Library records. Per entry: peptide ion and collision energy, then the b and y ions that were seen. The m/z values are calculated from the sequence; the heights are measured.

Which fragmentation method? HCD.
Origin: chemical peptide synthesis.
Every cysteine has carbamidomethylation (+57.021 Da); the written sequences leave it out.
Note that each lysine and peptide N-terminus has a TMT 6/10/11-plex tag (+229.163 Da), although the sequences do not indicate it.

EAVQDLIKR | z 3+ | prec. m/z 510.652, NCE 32
```text
175.1190[15] (y1+)
266.6920[1] (y2++)
323.2341[2] (y3++)
359.2128[6] (b1+)
379.7761[100] (y4++)
430.2499[8] (b2+)
437.2896[2] (y5++)
501.3189[4] (y6++)
529.3184[15] (b3+)
532.3768[2] (y2+)
550.8531[5] (y7++)
586.3716[12] (y8++)
657.3769[5] (b4+)
678.4186[24] (b8++)
758.5450[1] (y4+)
772.4039[57] (b5+)
885.4879[6] (b6+)
998.5720[2] (b7+)
1001.6305[1] (y6+)
```

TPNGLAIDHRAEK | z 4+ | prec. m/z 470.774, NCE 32
```text
290.5100[3] (y5+++)
328.8523[2] (y6+++)
331.2179[17] (b1+)
366.5470[7] (y7+++)
366.7319[3] (y4++)
376.2757[6] (y1+)
390.2260[11] (y8+++)
427.9207[2] (y9+++)
435.2614[68] (y5++)
446.9279[2] (y10+++)
492.7748[31] (y6++)
542.3136[5] (b3+)
549.3169[43] (y7++)
584.8354[100] (y8++)
599.3350[53] (b4+)
641.3774[6] (y9++)
669.8882[7] (y10++)
712.4191[7] (b5+)
783.4562[5] (b6+)
```

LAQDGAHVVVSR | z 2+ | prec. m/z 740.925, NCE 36
```text
175.1190[22] (y1+)
262.1510[8] (y2+)
343.2543[35] (b1+)
361.2194[7] (y3+)
414.2914[18] (b2+)
460.2878[7] (y4+)
461.7508[72] (b7++)
511.2850[36] (b8++)
542.3500[13] (b3+)
559.3562[7] (y5+)
560.8193[25] (b9++)
610.3535[7] (b10++)
657.3769[50] (b4+)
696.4152[8] (y6+)
714.3984[8] (b5+)
785.4355[41] (b6+)
824.4737[100] (y8+)
922.4944[32] (b7+)
939.5007[21] (y9+)
1021.5628[16] (b8+)
1067.5592[24] (y10+)
1120.6312[10] (b9+)
1138.5963[64] (y11+)
1219.6996[3] (b10+)
```